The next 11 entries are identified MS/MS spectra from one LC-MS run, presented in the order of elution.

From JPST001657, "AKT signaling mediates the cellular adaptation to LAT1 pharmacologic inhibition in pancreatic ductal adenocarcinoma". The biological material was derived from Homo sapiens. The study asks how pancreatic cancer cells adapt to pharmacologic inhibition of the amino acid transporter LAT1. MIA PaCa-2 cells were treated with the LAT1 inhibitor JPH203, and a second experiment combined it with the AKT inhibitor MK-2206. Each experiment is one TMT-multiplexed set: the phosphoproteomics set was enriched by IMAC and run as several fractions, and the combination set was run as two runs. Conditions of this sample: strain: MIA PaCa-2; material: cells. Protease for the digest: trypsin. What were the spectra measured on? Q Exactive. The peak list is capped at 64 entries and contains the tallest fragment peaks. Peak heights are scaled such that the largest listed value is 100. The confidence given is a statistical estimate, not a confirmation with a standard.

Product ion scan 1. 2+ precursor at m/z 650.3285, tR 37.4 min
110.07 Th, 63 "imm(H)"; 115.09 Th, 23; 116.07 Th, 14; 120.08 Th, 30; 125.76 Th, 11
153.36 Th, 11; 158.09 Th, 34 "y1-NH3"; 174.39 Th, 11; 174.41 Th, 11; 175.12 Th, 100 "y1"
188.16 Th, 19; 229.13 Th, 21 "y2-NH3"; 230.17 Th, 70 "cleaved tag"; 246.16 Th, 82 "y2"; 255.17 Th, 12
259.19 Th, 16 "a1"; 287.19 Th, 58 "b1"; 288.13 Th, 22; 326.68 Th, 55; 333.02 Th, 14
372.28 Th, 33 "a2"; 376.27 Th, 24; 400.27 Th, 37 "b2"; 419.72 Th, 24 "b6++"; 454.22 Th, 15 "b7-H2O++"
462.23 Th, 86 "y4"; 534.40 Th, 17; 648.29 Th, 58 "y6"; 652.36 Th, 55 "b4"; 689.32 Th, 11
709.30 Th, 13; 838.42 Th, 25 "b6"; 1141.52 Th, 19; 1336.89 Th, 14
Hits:
  [TMT6plex]-GIHDADSEAR - very strong
Share of listed intensity explained: 70% | Species: Homo sapiens

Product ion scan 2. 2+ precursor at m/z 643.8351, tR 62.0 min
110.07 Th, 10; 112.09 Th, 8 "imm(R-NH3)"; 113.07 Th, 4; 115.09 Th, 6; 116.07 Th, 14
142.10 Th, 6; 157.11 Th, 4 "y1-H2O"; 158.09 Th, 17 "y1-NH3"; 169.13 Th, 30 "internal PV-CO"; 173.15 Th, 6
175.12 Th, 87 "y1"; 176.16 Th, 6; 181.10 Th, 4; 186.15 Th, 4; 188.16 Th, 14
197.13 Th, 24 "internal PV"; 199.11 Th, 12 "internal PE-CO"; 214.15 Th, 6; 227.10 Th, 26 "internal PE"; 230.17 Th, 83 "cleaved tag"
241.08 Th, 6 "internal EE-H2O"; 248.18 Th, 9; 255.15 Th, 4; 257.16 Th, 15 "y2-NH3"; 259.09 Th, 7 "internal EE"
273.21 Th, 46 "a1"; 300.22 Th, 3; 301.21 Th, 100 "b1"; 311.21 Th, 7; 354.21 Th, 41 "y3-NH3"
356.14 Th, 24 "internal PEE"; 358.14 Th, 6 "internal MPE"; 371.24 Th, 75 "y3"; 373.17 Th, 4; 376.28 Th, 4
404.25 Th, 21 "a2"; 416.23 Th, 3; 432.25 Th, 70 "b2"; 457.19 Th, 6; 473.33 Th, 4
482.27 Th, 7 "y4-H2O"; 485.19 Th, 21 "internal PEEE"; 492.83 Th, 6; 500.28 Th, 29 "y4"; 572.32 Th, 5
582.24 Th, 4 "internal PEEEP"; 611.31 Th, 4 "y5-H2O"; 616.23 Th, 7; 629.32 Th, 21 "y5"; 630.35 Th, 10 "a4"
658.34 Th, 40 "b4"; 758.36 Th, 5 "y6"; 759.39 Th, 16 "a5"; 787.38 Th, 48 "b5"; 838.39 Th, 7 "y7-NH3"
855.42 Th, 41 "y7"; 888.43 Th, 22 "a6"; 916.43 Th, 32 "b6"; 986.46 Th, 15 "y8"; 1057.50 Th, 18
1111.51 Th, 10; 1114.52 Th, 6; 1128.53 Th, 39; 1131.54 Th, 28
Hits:
  [TMT6plex]-AMPEEEPVR - very strong
Share of listed intensity explained: 81% | Species: Homo sapiens

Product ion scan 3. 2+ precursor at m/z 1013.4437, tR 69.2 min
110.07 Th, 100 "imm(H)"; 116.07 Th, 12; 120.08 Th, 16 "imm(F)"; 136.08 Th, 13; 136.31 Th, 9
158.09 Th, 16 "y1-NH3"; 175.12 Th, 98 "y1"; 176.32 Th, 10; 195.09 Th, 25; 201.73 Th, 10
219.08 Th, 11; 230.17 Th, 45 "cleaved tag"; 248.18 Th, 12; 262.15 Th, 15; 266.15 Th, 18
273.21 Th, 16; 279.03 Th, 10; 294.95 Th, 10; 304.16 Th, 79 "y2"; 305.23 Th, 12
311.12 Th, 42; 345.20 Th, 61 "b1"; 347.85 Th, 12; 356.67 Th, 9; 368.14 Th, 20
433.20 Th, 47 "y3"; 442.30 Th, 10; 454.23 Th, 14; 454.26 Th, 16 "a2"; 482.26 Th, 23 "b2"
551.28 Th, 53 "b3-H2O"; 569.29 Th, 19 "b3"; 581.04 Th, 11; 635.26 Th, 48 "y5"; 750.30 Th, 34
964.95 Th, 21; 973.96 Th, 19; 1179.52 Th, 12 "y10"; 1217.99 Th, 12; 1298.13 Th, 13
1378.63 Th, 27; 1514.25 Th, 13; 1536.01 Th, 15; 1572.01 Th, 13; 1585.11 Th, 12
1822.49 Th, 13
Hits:
  [TMT6plex]-DHSPT[Phospho]PSVFNSDEER - strong
  [TMT6plex]-DHS[Phospho]PTPSVFNSDEER - very weak
Share of listed intensity explained: 56% | Species: Homo sapiens

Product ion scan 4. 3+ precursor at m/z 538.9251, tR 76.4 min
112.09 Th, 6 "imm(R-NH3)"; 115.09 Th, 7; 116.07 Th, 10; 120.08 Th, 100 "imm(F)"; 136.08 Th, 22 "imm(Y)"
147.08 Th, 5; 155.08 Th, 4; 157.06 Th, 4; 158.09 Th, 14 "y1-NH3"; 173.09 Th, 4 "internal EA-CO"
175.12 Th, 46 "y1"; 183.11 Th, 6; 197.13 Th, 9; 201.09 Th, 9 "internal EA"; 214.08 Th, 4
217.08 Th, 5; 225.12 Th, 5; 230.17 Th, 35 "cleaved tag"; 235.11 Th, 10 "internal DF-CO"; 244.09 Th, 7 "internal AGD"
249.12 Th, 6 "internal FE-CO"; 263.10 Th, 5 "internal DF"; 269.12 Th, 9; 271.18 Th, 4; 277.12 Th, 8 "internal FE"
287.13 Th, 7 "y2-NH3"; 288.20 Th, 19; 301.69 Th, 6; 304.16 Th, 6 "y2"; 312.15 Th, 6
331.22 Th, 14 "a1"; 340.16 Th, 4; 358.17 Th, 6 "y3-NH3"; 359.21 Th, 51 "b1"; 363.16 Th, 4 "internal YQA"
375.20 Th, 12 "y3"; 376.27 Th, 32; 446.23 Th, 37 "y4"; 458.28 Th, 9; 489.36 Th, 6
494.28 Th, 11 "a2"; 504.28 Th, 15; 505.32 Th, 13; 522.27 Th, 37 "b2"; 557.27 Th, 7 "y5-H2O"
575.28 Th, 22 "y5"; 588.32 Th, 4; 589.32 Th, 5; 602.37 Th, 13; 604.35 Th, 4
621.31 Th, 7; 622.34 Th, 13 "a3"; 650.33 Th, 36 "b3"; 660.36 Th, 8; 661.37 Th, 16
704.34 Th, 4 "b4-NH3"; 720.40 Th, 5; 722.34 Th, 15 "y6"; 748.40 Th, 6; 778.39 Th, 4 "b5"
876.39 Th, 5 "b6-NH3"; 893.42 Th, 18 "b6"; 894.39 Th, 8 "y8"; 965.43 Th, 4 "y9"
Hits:
  [TMT6plex]-EYQAGDFEAAER - very strong
Share of listed intensity explained: 70% | Species: Homo sapiens

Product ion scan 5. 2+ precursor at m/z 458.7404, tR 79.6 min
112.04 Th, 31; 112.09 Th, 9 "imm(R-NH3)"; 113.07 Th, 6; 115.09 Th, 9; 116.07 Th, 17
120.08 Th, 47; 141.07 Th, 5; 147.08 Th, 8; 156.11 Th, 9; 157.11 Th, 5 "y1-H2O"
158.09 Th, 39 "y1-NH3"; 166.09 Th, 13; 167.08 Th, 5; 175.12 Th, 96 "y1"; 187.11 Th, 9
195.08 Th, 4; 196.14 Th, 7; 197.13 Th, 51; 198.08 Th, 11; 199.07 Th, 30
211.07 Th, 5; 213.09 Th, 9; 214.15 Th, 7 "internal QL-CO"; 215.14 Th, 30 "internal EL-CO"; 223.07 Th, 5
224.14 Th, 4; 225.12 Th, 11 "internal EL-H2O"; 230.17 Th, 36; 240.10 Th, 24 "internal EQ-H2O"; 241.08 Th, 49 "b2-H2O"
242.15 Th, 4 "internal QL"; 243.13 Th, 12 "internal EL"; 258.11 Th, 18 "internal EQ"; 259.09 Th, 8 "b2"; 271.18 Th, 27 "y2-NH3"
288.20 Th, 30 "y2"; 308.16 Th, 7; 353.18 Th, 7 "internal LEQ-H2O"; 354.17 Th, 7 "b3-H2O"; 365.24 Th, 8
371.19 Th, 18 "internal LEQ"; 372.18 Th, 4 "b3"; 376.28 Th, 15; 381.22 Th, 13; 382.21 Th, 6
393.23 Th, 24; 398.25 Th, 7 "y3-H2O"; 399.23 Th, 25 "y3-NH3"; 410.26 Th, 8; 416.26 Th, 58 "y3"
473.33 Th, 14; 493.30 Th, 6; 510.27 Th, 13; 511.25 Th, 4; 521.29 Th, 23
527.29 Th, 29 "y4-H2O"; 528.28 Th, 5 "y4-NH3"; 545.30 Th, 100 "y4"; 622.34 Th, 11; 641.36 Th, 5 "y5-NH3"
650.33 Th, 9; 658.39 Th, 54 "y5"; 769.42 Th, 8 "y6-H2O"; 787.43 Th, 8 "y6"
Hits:
  [Acetyl]-SELEQLR - strong
Share of listed intensity explained: 59%

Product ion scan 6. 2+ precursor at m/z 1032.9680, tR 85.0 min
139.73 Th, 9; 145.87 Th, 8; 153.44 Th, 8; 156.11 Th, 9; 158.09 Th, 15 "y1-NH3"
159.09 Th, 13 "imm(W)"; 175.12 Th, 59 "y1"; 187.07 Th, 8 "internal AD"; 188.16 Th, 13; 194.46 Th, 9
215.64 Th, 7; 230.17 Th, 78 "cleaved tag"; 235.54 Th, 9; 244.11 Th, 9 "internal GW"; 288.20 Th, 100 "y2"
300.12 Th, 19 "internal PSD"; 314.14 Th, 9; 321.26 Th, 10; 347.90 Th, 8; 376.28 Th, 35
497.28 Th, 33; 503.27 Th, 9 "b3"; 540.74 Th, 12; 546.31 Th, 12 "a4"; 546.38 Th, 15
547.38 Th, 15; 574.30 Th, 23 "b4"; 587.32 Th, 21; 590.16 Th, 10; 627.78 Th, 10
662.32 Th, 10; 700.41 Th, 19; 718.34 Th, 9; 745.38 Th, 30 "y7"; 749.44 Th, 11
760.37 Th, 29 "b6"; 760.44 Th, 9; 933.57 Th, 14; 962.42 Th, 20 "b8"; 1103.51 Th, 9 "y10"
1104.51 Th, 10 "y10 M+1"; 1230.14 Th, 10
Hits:
  [TMT6plex]-GESAADSDGWDSAPSDLR - strong
Share of listed intensity explained: 57% | Species: Homo sapiens

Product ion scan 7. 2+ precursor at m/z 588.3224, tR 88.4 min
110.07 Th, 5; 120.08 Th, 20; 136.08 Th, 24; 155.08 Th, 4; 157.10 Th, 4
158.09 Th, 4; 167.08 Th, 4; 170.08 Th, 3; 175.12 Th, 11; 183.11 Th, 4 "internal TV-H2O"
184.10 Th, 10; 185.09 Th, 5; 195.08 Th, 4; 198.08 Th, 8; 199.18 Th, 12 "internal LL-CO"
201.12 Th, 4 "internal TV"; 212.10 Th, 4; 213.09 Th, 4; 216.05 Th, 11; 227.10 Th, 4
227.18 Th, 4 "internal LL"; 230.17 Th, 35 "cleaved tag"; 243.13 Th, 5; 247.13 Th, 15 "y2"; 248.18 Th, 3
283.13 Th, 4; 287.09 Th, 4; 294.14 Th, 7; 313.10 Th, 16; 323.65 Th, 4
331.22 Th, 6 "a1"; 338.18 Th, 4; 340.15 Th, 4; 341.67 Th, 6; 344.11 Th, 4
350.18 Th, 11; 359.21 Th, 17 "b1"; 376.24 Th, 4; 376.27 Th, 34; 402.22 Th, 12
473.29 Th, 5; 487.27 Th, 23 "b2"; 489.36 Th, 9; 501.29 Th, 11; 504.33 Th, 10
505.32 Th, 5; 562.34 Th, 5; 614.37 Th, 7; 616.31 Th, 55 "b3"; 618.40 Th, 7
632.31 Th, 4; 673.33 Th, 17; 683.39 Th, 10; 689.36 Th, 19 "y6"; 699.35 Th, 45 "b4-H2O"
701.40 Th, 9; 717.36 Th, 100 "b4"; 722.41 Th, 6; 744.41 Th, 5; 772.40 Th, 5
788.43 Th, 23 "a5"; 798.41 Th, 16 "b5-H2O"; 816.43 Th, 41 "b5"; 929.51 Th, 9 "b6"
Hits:
  [TMT6plex]-EQETVLLD - very strong
Share of listed intensity explained: 54% | Species: Homo sapiens

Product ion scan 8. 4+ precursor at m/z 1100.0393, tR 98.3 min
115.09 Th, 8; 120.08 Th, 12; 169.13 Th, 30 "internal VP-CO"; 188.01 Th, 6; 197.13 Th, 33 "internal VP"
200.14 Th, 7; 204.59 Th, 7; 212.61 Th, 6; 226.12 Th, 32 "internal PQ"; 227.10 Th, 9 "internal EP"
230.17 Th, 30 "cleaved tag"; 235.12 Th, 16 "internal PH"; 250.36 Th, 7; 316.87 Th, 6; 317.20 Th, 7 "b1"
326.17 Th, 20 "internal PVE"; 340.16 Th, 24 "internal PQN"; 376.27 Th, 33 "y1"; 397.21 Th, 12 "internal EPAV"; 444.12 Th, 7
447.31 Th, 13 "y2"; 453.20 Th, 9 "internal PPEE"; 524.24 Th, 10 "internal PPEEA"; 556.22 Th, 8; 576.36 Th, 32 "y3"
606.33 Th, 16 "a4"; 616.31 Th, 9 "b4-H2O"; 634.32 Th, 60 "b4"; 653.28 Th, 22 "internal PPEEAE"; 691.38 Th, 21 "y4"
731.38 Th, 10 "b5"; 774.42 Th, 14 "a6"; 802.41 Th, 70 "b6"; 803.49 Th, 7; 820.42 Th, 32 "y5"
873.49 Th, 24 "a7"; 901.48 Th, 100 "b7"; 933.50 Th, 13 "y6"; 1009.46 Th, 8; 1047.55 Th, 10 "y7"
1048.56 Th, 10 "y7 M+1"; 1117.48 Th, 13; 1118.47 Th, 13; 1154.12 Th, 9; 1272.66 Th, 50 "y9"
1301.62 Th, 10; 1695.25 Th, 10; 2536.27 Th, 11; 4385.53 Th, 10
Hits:
  [TMT6plex]-STSEPAVPPEEAEPHTEPEEQVPVEAEPQNIEDEAK[TMT6plex] - strong
Share of listed intensity explained: 82% | Species: Homo sapiens

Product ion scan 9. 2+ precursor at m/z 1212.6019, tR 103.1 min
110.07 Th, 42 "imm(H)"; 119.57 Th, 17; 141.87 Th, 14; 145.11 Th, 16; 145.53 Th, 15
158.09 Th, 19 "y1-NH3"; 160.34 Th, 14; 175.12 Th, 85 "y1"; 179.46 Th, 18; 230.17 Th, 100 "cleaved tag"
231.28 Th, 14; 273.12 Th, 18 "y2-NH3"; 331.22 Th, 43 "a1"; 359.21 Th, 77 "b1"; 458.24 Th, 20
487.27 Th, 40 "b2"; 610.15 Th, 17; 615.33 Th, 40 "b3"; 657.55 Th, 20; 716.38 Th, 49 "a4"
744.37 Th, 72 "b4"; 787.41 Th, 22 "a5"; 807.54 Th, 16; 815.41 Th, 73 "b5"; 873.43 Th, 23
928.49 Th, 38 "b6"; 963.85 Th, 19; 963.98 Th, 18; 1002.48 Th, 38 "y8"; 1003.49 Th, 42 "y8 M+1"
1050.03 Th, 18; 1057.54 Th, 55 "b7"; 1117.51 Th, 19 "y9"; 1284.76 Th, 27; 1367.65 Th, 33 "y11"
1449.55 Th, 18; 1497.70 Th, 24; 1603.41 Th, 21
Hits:
  [TMT6plex]-EQQEAIEHIDEVQNEIDR - very strong
Share of listed intensity explained: 72%

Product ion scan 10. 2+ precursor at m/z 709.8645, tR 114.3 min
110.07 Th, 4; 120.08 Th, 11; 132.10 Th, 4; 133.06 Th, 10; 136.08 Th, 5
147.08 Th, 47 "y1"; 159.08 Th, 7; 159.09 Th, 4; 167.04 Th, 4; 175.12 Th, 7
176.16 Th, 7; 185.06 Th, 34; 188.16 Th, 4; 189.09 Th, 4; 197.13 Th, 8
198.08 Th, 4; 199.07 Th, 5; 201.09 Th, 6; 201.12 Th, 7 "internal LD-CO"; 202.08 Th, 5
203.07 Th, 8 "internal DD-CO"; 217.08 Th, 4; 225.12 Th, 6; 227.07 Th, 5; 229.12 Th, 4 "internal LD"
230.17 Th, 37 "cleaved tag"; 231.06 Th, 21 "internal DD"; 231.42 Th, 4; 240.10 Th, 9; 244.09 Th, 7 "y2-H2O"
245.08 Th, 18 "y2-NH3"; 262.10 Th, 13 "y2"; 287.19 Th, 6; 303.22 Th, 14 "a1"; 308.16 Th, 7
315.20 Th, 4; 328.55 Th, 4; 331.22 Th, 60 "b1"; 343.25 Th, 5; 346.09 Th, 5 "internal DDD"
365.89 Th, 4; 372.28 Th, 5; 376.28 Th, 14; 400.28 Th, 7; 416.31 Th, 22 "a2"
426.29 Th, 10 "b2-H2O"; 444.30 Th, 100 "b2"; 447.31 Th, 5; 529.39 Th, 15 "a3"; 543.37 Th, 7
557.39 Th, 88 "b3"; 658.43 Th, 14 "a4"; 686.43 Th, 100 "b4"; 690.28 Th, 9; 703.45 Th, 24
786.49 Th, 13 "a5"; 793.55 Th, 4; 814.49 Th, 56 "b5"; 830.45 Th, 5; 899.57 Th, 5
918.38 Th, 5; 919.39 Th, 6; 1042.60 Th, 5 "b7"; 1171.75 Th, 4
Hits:
  [TMT6plex]-TLLEQLDDDQ - very strong
Share of listed intensity explained: 70% | Species: Homo sapiens

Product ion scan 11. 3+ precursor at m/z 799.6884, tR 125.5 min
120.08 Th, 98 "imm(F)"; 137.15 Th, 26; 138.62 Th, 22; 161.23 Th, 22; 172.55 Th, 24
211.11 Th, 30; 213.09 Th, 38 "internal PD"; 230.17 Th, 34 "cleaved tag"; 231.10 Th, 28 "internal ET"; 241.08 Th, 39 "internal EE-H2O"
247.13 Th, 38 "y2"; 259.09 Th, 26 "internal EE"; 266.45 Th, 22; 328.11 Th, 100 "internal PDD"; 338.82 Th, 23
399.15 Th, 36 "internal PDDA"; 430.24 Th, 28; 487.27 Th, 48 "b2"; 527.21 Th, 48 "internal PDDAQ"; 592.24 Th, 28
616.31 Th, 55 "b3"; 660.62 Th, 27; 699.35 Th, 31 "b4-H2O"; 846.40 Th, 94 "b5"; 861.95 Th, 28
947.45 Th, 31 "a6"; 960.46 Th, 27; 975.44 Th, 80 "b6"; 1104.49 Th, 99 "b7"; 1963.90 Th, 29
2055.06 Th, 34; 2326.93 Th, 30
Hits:
  [TMT6plex]-EQETEEEIPDDAQFEMDI - strong
Share of listed intensity explained: 70% | Species: Homo sapiens